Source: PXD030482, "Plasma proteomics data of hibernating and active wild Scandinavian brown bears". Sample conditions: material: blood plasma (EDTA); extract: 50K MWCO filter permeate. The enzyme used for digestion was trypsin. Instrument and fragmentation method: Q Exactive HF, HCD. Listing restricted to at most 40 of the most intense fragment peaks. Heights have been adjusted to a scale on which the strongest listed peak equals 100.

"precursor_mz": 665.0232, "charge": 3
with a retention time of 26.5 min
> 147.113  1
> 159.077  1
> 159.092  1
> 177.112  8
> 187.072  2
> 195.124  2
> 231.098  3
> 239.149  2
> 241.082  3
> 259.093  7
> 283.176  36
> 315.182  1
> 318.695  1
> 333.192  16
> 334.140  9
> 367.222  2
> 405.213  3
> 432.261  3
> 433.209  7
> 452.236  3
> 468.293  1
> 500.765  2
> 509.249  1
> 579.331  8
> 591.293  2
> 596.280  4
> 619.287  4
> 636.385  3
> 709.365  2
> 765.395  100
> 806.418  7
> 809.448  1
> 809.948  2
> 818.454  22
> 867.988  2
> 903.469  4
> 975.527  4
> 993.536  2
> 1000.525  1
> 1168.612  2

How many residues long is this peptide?
Its length is 19 residues.

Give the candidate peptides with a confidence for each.
EEVPTLRPAPPPISGGGYR
Confidence in the match: near certain
Close rivals: none

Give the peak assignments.
y5 509.249
y6 596.280
y7 709.365
y8 806.418
y9 903.469
y9^2 452.236
y10 1000.525
y10^2 500.765
y12 1168.612
y16^2 818.454
y17^2 867.988
b2 259.093
b9 993.536
y16-H2O^2 809.448
y16-NH3^2 809.948
b2-H2O 241.082
b9-H2O 975.527
a2 231.098
int PTLR 468.293
int PTLRPA 636.385